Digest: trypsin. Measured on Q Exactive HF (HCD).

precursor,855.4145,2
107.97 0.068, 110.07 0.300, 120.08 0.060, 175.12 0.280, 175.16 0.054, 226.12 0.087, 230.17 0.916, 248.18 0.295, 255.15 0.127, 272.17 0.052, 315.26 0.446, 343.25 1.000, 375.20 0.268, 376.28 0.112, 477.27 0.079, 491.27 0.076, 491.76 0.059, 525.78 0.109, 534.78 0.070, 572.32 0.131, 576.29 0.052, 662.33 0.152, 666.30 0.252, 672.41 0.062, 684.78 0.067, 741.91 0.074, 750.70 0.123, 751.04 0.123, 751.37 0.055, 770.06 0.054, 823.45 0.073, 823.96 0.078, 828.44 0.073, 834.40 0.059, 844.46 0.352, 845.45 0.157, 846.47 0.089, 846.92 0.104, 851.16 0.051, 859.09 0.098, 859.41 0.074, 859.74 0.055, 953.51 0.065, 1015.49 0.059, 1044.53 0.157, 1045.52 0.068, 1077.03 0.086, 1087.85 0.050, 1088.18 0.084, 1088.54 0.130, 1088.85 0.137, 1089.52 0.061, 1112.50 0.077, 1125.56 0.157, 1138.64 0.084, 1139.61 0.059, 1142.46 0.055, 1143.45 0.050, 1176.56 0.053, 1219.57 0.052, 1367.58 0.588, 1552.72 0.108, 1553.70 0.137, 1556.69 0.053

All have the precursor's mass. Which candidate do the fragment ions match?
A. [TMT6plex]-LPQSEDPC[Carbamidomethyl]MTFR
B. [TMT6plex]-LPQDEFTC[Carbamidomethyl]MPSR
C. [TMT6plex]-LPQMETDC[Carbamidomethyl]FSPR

C; [TMT6plex]-LPQMETDC[Carbamidomethyl]FSPR. How many b and y ions match? 4 for A, 4 for B and 7 for C.

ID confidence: confident
Annotation: Imm-F (120.08), y1 (175.12), tag ion (230.17), y2-NH3 (255.15), y2 (272.17), a1 (315.26), b1 (343.25), y5 (666.30), b7 (1044.53), y9 (1142.46), y11 (1367.58)